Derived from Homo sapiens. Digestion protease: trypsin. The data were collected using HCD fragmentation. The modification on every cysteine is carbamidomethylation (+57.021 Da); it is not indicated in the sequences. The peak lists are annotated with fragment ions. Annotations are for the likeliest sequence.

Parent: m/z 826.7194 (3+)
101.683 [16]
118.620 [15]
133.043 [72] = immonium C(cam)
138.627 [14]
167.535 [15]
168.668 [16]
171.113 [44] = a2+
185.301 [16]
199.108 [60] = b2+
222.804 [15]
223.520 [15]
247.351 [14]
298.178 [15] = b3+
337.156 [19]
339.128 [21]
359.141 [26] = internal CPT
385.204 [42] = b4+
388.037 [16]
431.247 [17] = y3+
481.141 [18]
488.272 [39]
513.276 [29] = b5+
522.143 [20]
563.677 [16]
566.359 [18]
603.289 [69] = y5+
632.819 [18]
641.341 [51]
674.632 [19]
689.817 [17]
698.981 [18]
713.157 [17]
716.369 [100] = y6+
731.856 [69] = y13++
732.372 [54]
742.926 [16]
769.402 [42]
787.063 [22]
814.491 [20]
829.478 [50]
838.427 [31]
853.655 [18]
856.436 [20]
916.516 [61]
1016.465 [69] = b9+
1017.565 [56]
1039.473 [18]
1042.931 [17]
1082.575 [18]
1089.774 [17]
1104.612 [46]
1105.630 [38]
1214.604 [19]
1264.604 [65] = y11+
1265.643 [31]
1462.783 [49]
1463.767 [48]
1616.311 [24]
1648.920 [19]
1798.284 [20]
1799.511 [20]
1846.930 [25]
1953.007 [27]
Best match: PTVSQQQSCPTCSTSLLN(deam)GHFK (confidence 90%)
Theoretical neutral mass: 2477.1315 Da
Error: +2.0 ppm
Cleavages seen: 9 of 21
Protein match: Inter-alpha-trypsin inhibitor heavy chain H1 (ITIH1, P19827)
Position in protein: 236-257
Observed mass: 2477.136 Da